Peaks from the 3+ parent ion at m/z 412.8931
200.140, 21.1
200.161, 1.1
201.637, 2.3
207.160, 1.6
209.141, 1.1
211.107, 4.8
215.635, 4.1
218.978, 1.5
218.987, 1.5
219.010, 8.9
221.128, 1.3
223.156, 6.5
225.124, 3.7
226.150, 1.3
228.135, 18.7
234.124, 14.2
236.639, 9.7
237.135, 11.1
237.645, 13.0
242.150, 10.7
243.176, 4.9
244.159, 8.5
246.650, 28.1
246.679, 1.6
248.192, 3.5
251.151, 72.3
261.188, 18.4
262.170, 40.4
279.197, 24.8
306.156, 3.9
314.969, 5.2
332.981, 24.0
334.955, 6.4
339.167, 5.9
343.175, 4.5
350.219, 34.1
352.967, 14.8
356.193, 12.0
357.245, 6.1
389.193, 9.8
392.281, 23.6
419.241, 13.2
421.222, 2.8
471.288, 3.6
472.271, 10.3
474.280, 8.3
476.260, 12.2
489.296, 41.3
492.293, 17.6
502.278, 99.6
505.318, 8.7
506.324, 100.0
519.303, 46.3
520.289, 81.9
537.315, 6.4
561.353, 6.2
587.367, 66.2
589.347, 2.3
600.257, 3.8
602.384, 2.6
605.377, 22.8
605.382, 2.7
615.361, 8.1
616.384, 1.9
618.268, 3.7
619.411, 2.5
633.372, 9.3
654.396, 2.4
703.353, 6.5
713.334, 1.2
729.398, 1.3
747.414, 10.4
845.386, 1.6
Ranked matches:
1. LHVS(ph)TINLQK(+4) (probable)
2. LHVST(ph)INLQK(+4) (unlikely)
Localization is not certain.
Formula: C51H86[2H]4N15O18P
Theoretical neutral mass: 1235.6577 Da
Error: -0.2 ppm
Explained intensity: 52%
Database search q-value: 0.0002
Protein match: Serine/threonine-protein kinase mTOR (MTOR, P42345)
Residues: 1258-1267
Marked peaks (top candidate): y2 279.197, y3 392.281, y4 506.324, y5 619.411, b2 251.151, b3 350.219, b5 618.268, b7 845.386, y2-H2O 261.188, y2-NH3 262.170, y4-NH3 489.296, y5-NH3 602.384, b4-H3PO4 419.241, b5-H3PO4 520.289, b5-H2O 600.257, b6-H3PO4 633.372, b6-H2O 713.334, b7-H3PO4 747.414, a2 223.156, int IN-CO 200.140, int HV-CO 209.141, int IN 228.135, int HV 237.135, int LQ 242.150, int NLQ 356.193

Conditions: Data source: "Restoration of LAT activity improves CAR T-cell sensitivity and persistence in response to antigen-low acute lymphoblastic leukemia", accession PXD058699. Species of origin: Homo sapiens. Digestion protease: trypsin. Run on Q Exactive HF-X. Peaks come from MaxQuant's processed lists, in which most multiply charged fragments are given as 1+.